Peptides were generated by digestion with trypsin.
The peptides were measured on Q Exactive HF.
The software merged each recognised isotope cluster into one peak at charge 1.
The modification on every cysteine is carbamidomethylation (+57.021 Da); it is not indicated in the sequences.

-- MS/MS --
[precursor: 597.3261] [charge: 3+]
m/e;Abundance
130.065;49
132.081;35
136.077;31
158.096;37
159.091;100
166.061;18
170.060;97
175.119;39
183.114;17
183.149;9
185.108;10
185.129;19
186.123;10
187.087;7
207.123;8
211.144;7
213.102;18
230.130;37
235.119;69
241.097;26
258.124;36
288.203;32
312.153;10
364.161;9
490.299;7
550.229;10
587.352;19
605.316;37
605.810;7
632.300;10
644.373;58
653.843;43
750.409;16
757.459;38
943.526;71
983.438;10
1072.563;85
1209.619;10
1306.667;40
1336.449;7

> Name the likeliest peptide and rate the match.
WALLPHEGELGPTTIR 0.99

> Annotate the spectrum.
159.091 -> imm W | 1072.563 -> y10 | 943.526 -> y9 | 235.119 -> int PH | 644.373 -> y6 | 653.843 -> y12(2+) | 1306.667 -> y12 | 175.119 -> y1 | 757.459 -> y7 | 605.316 -> y11(2+) | 230.130 -> a2 | 258.124 -> b2 | 288.203 -> y2 | 185.129 -> int AL | 587.352 -> y5 | 186.123 -> y3-18(2+) | 1209.619 -> y11 | 550.229 -> int PHEGE | 183.149 -> int LP-28 | 364.161 -> int PHE | 207.123 -> int PH-28 | 490.299 -> y4 | 211.144 -> int LP

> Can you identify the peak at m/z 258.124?
Ion b2 is the peak at m/z 258.124: the first 2 residues (WA), charge 1+.

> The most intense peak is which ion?
mz=159.091; ion=imm W; description=the immonium ion of tryptophan

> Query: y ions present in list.
y1, y2, y4, y5, y6, y7, y9, y10, y11 and y12.